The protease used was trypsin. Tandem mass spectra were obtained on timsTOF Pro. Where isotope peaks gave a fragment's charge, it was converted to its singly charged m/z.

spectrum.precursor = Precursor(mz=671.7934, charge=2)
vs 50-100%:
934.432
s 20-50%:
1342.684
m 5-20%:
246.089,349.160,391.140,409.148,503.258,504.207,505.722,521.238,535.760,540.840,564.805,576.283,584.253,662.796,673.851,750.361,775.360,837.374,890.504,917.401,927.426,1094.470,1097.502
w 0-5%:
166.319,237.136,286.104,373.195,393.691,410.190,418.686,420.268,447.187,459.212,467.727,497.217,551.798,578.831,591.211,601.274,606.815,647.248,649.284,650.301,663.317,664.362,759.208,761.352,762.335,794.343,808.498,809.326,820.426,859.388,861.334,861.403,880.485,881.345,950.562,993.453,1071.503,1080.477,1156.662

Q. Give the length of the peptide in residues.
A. The peptide has 11 residues.

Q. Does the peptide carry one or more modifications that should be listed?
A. None.

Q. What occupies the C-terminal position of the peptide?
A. R, that is, arginine.

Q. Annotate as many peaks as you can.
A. 576.283 y4+; 663.317 y5+; 750.361 y6+; 837.374 y7+; 934.432 y8+; 467.727 y8++; 1097.502 y9+; 246.089 b2+; 409.148 b3+; 410.190 y7-H2O++; 917.401 y8-NH3+; 459.212 y8-NH3++; 1080.477 y9-NH3+; 391.140 b3-H2O+; 662.796 precursor-H2O++

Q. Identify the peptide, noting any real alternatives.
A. NMYPSSSHYTR
Reliability: 99%

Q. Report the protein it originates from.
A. Protein SGT1 homolog (Sugt1, Q9CX34), residues 246 to 256.

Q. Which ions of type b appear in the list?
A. b2 and b3.

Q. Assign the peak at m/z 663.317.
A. At m/z 663.317: y5+, corresponding to the last 5 residues (SHYTR), charge 1+.